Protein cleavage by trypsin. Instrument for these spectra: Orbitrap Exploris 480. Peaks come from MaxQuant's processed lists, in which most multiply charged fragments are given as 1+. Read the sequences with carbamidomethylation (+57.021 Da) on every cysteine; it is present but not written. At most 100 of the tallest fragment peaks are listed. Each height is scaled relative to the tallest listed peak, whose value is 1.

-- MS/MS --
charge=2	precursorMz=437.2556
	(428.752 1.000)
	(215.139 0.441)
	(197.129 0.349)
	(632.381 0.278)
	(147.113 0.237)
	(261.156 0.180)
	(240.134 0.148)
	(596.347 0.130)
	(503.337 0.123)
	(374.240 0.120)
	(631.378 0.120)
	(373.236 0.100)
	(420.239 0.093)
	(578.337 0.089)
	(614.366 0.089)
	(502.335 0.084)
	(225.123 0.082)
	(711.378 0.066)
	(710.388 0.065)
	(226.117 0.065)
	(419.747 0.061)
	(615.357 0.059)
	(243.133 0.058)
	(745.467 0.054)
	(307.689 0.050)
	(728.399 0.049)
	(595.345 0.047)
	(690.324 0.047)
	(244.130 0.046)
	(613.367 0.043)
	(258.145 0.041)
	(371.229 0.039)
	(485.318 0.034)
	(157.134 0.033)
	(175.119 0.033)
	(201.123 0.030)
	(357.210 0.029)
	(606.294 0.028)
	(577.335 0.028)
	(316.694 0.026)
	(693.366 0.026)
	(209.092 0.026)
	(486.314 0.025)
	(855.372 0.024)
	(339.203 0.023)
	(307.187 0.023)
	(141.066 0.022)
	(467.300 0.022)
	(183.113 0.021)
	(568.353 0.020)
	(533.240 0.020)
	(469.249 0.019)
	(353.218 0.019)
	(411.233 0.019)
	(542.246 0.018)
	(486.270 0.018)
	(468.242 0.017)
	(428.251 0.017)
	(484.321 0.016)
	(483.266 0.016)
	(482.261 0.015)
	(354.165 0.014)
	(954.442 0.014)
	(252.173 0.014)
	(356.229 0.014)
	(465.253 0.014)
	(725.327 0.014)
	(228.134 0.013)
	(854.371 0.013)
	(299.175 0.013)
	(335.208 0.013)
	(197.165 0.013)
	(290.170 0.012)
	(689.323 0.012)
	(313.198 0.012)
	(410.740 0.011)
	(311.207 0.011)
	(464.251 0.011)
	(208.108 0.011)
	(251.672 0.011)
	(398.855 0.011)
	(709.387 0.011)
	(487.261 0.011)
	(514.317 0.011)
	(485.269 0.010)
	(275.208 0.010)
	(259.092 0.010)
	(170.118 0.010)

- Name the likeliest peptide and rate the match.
  ELEKLNK, probability 98%

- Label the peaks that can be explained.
  a2	215.139
y1	147.113
y2	261.156
y3	374.240
y5	631.378
y4	502.335
b2-H2O	225.123
b2	243.133
b5-H2O	595.345
y2-NH3	244.130
internal-LEK	371.229
y3-NH3	357.210
internal-LEK-H2O	353.218
p-H2O 2+	428.251
y4-H2O	484.321
b4-H2O	482.261
b3-H2O	354.165
y3-H2O	356.229
y4 2+	251.672
b6-H2O	709.387
internal-EKLN	485.269

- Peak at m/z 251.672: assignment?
  Identity of m/z 251.672: y4 2+ - the last 4 residues (KLNK), charge 2+.